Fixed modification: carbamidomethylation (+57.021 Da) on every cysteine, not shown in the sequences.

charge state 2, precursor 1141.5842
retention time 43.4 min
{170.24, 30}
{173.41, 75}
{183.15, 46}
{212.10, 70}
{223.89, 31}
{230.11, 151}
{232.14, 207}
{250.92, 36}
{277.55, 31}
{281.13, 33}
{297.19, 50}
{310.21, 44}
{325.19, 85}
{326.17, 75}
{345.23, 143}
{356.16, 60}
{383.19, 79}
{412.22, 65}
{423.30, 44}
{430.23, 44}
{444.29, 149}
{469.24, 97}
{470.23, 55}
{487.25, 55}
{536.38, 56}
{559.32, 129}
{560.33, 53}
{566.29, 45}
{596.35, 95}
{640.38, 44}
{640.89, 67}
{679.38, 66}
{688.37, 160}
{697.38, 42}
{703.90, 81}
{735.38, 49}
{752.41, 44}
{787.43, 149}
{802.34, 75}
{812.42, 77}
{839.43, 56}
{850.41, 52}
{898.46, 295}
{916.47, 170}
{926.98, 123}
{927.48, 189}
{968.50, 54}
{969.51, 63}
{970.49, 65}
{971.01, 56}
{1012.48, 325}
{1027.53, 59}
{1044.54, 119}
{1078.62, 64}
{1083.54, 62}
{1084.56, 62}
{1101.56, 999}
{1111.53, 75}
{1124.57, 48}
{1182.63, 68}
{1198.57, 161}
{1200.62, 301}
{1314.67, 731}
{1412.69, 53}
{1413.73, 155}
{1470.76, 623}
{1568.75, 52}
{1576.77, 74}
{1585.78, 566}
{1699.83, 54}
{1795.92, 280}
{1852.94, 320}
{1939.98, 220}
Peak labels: y(2) (232.14), y(3) (345.23), y(4) (444.29), y(5) (559.32), y(6) (688.37), y(7) (787.43), y(8) (916.47), y(9) (1044.54), y(10) (1101.56), y(11) (1200.62), y(12) (1314.67), y(13) (1413.73), y(14) (1470.76), y(15) (1585.78), y(17) (1795.92), y(17)(2+) (898.46), y(18) (1852.94), y(18)(2+) (926.98), y(19) (1939.98), y(19)(2+) (970.49), b(3) (230.11), b(5) (430.23), b(6) (487.25), b(8) (697.38), b(9) (812.42), b(11) (968.50), y(10)-H2O (1083.54), y(15)-NH3 (1568.75), b(3)-H2O (212.10), b(4)-H2O (325.19), b(5)-H2O (412.22), b(6)-H2O (469.24), b(7)-H2O (566.29), b(8)-H2O (679.38), PID internal (326.17), GPID internal (383.19), y(18)(2+) M+1 (927.48), b(11) M+1 (969.51)
Candidate: GATLSGPIDGVNVGQEVEDVLGR [99%]
PTMs: none
Intensity explained: 76%
Cleavages seen: 18 of 22
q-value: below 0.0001
Residues whose order the peaks leave open: G1-T3, P7-I8, G22-R23

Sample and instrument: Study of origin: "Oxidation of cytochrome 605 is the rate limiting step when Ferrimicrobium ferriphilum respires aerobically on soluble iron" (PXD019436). Species of origin: Ferrimicrobium acidiphilum DSM 19497. Cleavage enzyme: trypsin. MS2 spectra: HCD, acquired on Orbitrap Fusion.